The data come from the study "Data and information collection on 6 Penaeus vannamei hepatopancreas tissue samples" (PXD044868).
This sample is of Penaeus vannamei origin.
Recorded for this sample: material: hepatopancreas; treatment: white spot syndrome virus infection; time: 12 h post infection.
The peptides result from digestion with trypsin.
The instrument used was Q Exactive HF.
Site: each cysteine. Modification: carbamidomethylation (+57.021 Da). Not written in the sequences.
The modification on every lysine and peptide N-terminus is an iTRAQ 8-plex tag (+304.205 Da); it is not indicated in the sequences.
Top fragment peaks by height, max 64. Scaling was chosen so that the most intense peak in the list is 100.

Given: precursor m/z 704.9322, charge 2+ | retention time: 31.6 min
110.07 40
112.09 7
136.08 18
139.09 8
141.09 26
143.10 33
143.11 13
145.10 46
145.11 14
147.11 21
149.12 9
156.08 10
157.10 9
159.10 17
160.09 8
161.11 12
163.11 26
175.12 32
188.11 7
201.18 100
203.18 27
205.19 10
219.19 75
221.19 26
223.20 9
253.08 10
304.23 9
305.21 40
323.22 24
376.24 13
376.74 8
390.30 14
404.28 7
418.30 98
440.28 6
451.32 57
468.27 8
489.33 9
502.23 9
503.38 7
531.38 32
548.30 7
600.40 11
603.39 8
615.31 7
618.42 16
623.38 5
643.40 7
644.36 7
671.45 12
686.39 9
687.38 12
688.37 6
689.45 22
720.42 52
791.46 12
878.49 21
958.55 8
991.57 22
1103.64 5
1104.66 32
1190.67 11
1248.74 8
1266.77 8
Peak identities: 451.32 [y1+], 623.38 [y3+], 720.42 [y4+], 791.46 [y5+], 878.49 [y6+], 991.57 [y7+], 418.30 [b1+], 531.38 [b2+], 618.42 [b3+], 689.45 [b4+], 958.55 [b7+], 600.40 [b3-H2O+], 671.45 [b4-H2O+], 390.30 [a1+], 503.38 [a2+], 305.21 [cleaved tag]
Best match: LISAPGDK
Estimated confidence: 99%
PTMs: only the fixed ones | Molecular formula: C49[13C]14H109N15[15N]2O18 | Calculated mass: 1407.8547 Da | Error: -3.4 ppm | Explained intensity: 34% | Backbone bonds with an ion: 6 of 7 | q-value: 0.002 | Source protein: V-type proton ATPase subunit C (C7M84_021930, A0A423U854) | Position in protein: 8-15 | Order not fixed by the main ion series: G6-D7